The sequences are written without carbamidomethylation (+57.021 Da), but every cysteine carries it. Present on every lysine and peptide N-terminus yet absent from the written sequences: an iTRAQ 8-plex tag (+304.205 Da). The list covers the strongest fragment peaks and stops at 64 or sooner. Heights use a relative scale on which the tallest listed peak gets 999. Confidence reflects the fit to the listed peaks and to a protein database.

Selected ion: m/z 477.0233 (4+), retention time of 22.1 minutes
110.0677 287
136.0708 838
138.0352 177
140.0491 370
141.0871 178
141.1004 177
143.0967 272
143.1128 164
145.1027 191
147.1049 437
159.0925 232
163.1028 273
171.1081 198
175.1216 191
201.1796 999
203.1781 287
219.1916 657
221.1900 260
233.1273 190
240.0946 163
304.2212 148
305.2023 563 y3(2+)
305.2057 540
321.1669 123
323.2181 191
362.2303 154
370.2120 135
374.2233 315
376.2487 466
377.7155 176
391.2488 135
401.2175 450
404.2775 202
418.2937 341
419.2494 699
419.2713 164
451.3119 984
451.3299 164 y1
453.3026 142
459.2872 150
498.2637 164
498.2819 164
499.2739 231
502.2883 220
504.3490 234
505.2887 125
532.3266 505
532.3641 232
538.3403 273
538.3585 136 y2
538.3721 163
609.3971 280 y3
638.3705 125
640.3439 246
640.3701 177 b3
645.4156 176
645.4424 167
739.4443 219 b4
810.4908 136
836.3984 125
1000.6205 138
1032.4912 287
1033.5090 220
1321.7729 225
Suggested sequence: ATYVAVMQQASK [0.90]
Modifications: only the fixed ones
Theoretical neutral mass: 1904.0651 Da
Matched intensity: 9%
Backbone bonds with an ion: 5 of 11
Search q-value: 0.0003
Observed mass: 1904.064 Da
Order not fixed by the main ion series: A1-Y3, A5-Q9

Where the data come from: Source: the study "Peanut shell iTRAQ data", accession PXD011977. The origin of the sample is Arachis hypogaea. The sample: run type: fraction series; material: shell; extract: high-pH reversed-phase peptide fraction; itraq channels: mixed treatment conditions. The protease used was trypsin. Instrument | TripleTOF 5600.